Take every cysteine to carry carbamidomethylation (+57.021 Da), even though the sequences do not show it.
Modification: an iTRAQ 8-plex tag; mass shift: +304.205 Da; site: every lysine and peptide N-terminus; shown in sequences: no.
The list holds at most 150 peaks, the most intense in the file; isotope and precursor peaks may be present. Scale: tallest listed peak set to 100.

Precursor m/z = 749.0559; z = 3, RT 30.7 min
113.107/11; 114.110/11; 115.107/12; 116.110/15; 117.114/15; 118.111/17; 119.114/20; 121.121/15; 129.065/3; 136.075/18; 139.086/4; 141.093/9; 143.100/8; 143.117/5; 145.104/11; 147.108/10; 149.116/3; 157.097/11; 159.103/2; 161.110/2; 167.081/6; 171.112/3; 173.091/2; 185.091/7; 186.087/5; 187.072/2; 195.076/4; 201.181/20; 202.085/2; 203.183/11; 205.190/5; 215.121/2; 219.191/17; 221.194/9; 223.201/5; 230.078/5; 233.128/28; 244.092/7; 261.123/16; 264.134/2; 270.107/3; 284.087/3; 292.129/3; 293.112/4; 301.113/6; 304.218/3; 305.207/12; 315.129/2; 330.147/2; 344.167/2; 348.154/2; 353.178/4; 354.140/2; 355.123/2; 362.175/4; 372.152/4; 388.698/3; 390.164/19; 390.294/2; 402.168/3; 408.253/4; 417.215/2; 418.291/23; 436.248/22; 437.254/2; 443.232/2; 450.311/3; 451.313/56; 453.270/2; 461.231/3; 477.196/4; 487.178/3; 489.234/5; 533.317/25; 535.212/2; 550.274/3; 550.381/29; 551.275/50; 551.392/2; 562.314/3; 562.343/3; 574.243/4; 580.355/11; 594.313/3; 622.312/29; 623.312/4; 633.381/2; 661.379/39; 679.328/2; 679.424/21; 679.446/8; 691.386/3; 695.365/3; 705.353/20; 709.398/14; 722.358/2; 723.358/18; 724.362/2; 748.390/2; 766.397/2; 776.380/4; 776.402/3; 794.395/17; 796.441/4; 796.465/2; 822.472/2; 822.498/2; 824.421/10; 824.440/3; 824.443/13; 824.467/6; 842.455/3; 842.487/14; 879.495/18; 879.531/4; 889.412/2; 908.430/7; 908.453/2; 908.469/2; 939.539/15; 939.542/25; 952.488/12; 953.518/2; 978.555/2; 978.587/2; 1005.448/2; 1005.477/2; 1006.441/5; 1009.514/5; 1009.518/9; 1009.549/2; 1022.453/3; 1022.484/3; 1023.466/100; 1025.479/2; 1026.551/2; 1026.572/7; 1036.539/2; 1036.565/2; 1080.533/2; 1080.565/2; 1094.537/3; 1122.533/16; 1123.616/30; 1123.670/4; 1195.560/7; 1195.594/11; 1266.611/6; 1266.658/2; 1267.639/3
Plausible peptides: {"MDATANDVPSPYEVK": 0.99}
Modified residues: only the fixed ones | Molecular formula: C84[13C]14H157N23[15N]2O32S | Error: -4.4 ppm | Explained intensity: 59% | Cleavages seen: 14 of 14 | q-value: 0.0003 | From protein: Protein disulfide-isomerase A3 (Pdia3, P27773) | Protein positions: 434-448
Peak annotations:
b7: 1023.466
y1: 451.313
b2: 551.275
y7: 1123.616
b3: 622.312
y2: 550.381
internal PY-CO: 233.128
y5: 939.542
b1: 436.248
y3: 679.424
b4-H2O: 705.353
reporter ion: 119.114
internal PYE: 390.164
b4: 723.358
imm. Y: 136.075
reporter ion: 118.111
b5: 794.395
b8: 1122.533
internal PY: 261.123
reporter ion: 116.110
reporter ion: 121.121
reporter ion: 117.114
y4: 842.487
reporter ion: 115.107
internal PS-CO: 157.097
reporter ion: 113.107
reporter ion: 114.110
internal PS: 185.091
y6: 1026.572
b6: 908.430
internal PS-H2O: 167.081
y4-H2O: 824.467
internal AND: 301.113
internal AN: 186.087
b7-NH3: 1006.441
internal PYE-H2O: 372.152
a1: 408.253
b3 iso1: 623.312
internal SPYE: 477.196
b5-H2O: 776.380
internal YE: 293.112
internal PSPYE: 574.243
a3: 594.313
y7²⁺: 562.314
a4: 695.365
a8: 1094.537
internal DA: 187.072
internal AT: 173.091
a5: 766.397
b7-H2O: 1005.448
b4 iso1: 724.362
internal SPY: 348.154
y6-NH3: 1009.549
b1 iso1: 437.254

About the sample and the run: The sample material stems from Mus musculus. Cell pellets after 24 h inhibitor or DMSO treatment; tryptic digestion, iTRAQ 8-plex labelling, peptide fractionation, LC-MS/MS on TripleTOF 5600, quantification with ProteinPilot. Digestion was done with trypsin. The mass spectrometer was TripleTOF 5600.